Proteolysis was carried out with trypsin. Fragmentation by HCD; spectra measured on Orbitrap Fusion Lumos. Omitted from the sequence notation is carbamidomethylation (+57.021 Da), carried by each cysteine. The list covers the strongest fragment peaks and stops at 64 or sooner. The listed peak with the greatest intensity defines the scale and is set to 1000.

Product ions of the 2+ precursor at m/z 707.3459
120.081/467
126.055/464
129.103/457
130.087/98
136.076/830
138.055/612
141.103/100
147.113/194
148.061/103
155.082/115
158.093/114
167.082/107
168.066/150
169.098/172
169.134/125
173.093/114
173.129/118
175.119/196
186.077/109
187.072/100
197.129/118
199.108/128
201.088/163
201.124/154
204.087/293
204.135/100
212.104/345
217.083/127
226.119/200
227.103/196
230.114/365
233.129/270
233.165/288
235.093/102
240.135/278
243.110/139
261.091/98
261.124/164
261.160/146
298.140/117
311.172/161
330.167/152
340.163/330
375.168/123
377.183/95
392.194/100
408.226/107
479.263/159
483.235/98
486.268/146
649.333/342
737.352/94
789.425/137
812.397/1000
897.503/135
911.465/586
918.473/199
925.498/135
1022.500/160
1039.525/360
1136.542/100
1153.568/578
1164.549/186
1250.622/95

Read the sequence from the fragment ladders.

Precursor: m/z 707.3459; charge: 2+; neutral mass: 1412.677 Da.

The y series goes from the C-terminus, and its starting value is water plus a proton (19.018):
y(n) 330.167: +311.149 = a stretch of undetermined residues
y(n) 486.268: +156.101 = R
y(n) 649.333: +163.065 = Y
y(n) 812.397: +163.064 = Y
y(n) 911.465: +99.068 = V
y(n) 1039.525: +128.060 = Q
y(n) 1153.568: +114.043 = N
y(n) 1250.622: +97.054 = P
Spacing between the final y ion and MH+: 163.06 = Y

With a proton (1.007) as the starting point, the b ladder from the N-terminus reads:
b2 261.124: +260.117 = perhaps L/I + M(+15.99), or P + Y (order unknown)
b3 375.168: +114.044 = N

What the steps support is YPNQVYYR<gap 311.149>; they leave the rest open.

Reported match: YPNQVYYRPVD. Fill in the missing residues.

PVD accounts for the 311.149 gap (calc. 311.148).
The peptide's calculated mass is 1412.672 Da.

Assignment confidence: near certain
Identified fragments:
  330.167 y3+ +PVD
  486.268 y4+ +R
  649.333 y5+ +Y
  812.397 y6+ +Y
  911.465 y7+ +V
  1039.525 y8+ +Q
  1153.568 y9+ +N
  1250.622 y10+ +P
  261.124 b2+ +YP
  375.168 b3+ +N
  1022.500 y8-NH3+
  1136.542 y9-NH3+
  1164.549 b9-NH3+
  233.129 a2+
  340.163 int PNQ
  483.235 int YYR
  136.076 imm. Y